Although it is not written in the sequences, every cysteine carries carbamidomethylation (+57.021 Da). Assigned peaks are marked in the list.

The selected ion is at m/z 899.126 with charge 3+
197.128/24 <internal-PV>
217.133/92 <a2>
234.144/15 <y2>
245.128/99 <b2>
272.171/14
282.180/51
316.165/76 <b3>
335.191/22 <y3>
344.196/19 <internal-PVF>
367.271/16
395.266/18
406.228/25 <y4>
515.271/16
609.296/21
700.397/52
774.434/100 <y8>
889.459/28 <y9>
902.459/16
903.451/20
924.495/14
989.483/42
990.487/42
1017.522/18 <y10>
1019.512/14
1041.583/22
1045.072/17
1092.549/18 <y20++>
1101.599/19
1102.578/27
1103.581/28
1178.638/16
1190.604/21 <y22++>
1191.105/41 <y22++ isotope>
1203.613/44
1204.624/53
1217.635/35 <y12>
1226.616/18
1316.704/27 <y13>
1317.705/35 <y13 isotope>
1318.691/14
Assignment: PFAPVFFQSDDKVSLQDPSALATSK
Match confidence: probable, 90%
Modified residues: none
Calculated monoisotopic mass: 2694.3541 Da
Matched intensity: 54%
Cleavages seen: 11 of 24
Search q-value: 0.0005
Source protein: Microtubule-associated protein 2 (Map2, P20357)
Species: Mus musculus
Order taken from the database: P1-F2, P4-V5, F6-K12, S14-L15, P18-L21, S24-K25

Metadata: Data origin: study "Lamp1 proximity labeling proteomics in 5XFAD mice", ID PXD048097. Sample organism: Mus musculus. Recorded for this sample: treatment: proximity labeling with Lamp1 bait. Digestion of the proteins employed trypsin. Recorded with HCD fragmentation (instrument: Q Exactive).